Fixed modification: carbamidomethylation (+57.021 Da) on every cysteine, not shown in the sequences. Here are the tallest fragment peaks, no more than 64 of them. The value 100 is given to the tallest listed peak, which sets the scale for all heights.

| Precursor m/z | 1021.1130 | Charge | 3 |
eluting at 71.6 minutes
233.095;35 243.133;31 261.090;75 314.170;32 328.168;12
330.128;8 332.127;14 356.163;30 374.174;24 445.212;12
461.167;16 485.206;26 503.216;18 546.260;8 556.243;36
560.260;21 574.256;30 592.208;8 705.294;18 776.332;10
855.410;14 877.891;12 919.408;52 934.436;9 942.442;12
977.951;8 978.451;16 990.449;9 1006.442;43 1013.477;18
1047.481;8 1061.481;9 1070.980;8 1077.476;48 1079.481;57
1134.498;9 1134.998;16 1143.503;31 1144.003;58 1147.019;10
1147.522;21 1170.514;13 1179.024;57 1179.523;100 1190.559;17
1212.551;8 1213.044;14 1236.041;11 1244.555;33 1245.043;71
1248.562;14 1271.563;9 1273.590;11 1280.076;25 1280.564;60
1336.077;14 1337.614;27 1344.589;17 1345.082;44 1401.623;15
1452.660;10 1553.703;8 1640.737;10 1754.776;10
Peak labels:
560.260 y4
919.408 y7 +PFD
1006.442 y8 +S
1077.476 y9 +A
1190.559 y10 +I
1452.660 y12 +DF
1553.703 y13 +T
1640.737 y14 +S
1754.776 y15 +N
877.891 y15(2+)
934.436 y16(2+) +L
977.951 y17(2+) +S
1143.503 y20(2+) +EDS
1179.024 y21(2+) +A
1344.589 y24(2+) +EAM
261.090 b2 +EM
374.174 b3 +I
503.216 b4 +E
574.256 b5 +A
705.294 b6 +M
776.332 b7 +A
855.410 y7-CH4SO
942.442 y8-CH4SO
1013.477 y9-CH4SO
1134.498 y20-H2O(2+)
1134.998 y20-NH3(2+)
1147.019 y21-CH4SO(2+)
1170.514 y21-NH3(2+)
1336.077 y24-NH3(2+)
356.163 b3-H2O
485.206 b4-H2O
556.243 b5-H2O
233.095 a2
546.260 a5
243.133 internal IE
314.170 internal IEA
332.127 internal EAM
445.212 internal MIEA
978.451 y17(2+) 13C
1144.003 y20(2+) 13C
1147.522 y21-CH4SO(2+) 13C
1179.523 y21(2+) 13C
1345.082 y24(2+) 13C
Peptide: EMIEAMAEDSSLNSTDFIASPFDHM(+15.99)TR
ID confidence: firm, 98%
Competing matches: nothing close
PTMs: oxidation on M25
Calculated monoisotopic mass: 3060.3151 Da
Precursor error: +0.7 ppm
Matched intensity: 72%
Bond coverage: 17 of 26
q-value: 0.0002
Species: Synechocystis sp.
Order taken from the database: E1-M2, E8-S10, D16-F17, P21-D23, H24-R27

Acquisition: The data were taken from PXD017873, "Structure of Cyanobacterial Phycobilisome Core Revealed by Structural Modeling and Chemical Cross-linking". The biological source of the sample is Synechocystis sp. PCC 6803 substr. GT-S. The sample: treatment: BS3 chemical cross-linking. Digestion enzyme: trypsin. Data acquired on Q Exactive HF.